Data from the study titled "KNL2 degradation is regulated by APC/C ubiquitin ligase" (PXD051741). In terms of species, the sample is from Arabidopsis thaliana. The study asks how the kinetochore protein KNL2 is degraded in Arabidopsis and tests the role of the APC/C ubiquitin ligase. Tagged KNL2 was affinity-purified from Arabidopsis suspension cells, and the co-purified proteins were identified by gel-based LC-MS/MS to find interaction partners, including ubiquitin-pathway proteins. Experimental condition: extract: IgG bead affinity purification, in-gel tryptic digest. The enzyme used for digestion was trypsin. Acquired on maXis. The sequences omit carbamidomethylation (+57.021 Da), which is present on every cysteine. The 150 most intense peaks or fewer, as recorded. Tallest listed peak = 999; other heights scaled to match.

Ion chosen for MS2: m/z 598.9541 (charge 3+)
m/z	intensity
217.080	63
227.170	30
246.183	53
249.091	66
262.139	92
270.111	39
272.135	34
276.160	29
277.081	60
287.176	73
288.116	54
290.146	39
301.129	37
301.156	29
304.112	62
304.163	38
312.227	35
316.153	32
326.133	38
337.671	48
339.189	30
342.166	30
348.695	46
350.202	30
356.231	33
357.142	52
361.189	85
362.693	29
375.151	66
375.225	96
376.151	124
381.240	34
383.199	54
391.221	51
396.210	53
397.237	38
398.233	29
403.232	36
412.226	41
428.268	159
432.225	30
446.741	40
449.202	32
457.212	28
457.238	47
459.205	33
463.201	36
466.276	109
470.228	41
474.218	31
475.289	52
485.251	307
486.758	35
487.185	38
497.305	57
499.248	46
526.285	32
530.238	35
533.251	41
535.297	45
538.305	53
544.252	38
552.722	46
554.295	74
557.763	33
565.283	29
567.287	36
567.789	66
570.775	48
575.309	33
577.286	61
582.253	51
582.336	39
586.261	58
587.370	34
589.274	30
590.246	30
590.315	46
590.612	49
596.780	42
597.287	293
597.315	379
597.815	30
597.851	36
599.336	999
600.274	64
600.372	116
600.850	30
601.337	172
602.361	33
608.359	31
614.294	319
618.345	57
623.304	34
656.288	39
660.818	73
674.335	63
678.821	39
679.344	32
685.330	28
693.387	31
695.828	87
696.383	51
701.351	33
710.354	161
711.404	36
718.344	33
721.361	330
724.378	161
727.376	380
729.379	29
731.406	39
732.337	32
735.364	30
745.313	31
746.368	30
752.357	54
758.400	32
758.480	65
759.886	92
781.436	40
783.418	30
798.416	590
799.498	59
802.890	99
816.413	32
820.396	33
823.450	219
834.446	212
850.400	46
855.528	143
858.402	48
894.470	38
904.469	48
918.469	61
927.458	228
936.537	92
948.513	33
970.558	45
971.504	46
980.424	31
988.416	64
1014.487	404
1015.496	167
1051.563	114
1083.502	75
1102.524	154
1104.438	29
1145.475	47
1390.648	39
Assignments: y4 (535.297); y6 +GE (721.361); y7 +I (834.446); y8 +H (971.504); y9^2+ +Y (567.789); y11^2+ +GE (660.818); y12^2+ +V (710.354); y13^2+ +V (759.886); b2 +M[Oxidation]E (277.081); b3 +V (376.151); y2-NH3 (272.135); y10-H2O^2+ (623.304); y12-H2O^2+ (701.351); b4-H2O (457.212); b6-CH4SO (597.287); a2 (249.091)
Hits:
1. M[Oxidation]EVVGEYHIGEFVNR	90%
Mods: oxidation on M1
Molecular formula: C79H119N21O25S
Precursor error: -0.1 ppm
Stretches of unproven order: M1-E2, G5-E6, G10-E11, F12-R15